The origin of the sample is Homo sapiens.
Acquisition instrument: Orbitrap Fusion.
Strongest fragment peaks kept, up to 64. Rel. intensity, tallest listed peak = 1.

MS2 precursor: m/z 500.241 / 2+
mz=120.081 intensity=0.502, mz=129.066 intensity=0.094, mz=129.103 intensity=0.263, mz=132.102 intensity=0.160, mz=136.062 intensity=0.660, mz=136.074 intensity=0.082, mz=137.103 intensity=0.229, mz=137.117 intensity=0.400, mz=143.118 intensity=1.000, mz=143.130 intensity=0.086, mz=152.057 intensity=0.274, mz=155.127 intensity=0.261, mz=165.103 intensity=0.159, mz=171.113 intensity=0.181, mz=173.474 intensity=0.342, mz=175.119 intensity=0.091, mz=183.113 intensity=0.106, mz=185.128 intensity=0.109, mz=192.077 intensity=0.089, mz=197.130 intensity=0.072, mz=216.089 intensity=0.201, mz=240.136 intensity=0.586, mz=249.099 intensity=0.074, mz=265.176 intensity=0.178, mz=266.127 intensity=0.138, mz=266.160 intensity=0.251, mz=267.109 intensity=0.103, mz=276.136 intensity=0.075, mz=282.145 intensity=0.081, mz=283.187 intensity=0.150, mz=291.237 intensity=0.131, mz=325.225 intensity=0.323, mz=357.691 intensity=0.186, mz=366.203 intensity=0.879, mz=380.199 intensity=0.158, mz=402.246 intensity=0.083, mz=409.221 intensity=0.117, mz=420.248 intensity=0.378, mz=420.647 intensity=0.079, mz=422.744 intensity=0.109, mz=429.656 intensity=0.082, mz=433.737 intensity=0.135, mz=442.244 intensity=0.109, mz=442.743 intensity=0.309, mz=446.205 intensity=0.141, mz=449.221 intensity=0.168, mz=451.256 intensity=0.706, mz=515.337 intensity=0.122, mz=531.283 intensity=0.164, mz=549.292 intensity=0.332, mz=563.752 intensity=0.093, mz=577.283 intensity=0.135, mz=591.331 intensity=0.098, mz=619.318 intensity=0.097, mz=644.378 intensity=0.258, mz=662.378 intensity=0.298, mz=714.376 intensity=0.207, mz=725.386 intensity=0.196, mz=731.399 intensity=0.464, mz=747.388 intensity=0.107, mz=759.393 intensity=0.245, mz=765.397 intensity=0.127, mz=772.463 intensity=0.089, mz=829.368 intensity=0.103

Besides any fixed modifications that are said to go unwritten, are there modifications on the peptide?
Yes, the peptide carries phosphorylation on S3 and a heavy SILAC label on K8.

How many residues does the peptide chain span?
Peptide length = 8 residues.

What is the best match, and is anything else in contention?
GLS[+79.9663]LEHQK[+8.0142]
Reliability: near certain

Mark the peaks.
137.117	y1-H2O
143.118	a2
155.127	y1
171.113	b2
240.136	b3-H3PO4
249.099	int EH-H2O
265.176	y2-H2O
266.127	int HQ
266.160	y2-NH3
267.109	int EH
283.187	y2
366.203	y6-H3PO4++
380.199	int LEH
420.248	y3
422.744	y7-H3PO4++
451.256	prec-H3PO4++
531.283	y4-H2O
549.292	y4
619.318	b6-H3PO4
644.378	y5-H2O
662.378	y5
731.399	y6-H3PO4
747.388	b7-H3PO4
829.368	y6

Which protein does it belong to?
Protein MTSS 2 (MTSS2, Q765P7), residues 454 to 461.

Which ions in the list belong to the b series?
b2.

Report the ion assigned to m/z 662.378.
m/z: 662.378 | Ion: y5 | Description: the last 5 residues (LEHQK), charge 1+

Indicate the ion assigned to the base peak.
mz=143.118; ion=a2; description=the first 2 residues (GL), charge 1+, minus CO